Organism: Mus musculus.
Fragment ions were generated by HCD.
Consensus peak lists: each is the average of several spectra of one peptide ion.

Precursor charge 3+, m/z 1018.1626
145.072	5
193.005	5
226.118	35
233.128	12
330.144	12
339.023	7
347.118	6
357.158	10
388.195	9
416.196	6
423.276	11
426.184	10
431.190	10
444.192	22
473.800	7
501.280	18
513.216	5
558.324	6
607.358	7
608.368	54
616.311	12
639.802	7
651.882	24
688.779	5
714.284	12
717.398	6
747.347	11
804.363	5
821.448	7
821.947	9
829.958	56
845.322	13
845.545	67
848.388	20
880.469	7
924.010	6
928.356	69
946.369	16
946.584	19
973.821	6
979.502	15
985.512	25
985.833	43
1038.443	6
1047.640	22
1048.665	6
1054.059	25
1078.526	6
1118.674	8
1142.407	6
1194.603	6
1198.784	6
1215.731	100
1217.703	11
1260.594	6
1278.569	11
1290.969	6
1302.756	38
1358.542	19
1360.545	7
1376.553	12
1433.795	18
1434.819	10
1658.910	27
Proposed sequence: [iTRAQ4plex]-SSS[Phospho]LDMTPYSTPQMSPATTPANK[iTRAQ4plex]K[iTRAQ4plex]
Assignment confidence: 0.35
Also possible: [iTRAQ4plex]-SS[Phospho]SLDMTPYSTPQMSPATTPANK[iTRAQ4plex]K[iTRAQ4plex] (0.35); [iTRAQ4plex]-S[Phospho]SSLDMTPYSTPQMSPATTPANK[iTRAQ4plex]K[iTRAQ4plex] (0.30)
Too few site-determining ions to place the modification firmly.
Source protein: GTPase-activating protein and VPS9 domain-containing protein 1 (Gapvd1, Q6PAR5) | Residues: 452-475
Explained peaks, taking the likeliest candidate: 226.118 -> PQ internal, 330.144 -> MTP internal, 357.158 -> PQM internal, 388.195 -> b3-H3PO4, 423.276 -> y5++, 444.192 -> PQMS internal, 473.800 -> y6++, 501.280 -> b4-H3PO4, 608.368 -> y9++, 616.311 -> b5-H3PO4, 651.882 -> y10++, 714.284 -> b5, 717.398 -> y11++, 747.347 -> b6-H3PO4, 821.448 -> y13-NH3++, 821.947 -> y13-NH3++ isotope, 829.958 -> y13++, 845.322 -> b6, 845.545 -> y5, 848.388 -> b7-H3PO4, 924.010 -> y15++, 928.356 -> b7-H2O, 946.369 -> b7, 946.584 -> y6, 985.512 -> precursor-H3PO4+++, 985.833 -> precursor-H3PO4+++ isotope, 1047.640 -> y7, 1054.059 -> y17++, 1118.674 -> y8, 1215.731 -> y9, 1302.756 -> y10, 1376.553 -> b11-H2O, 1433.795 -> y11, 1434.819 -> y11 isotope, 1658.910 -> y13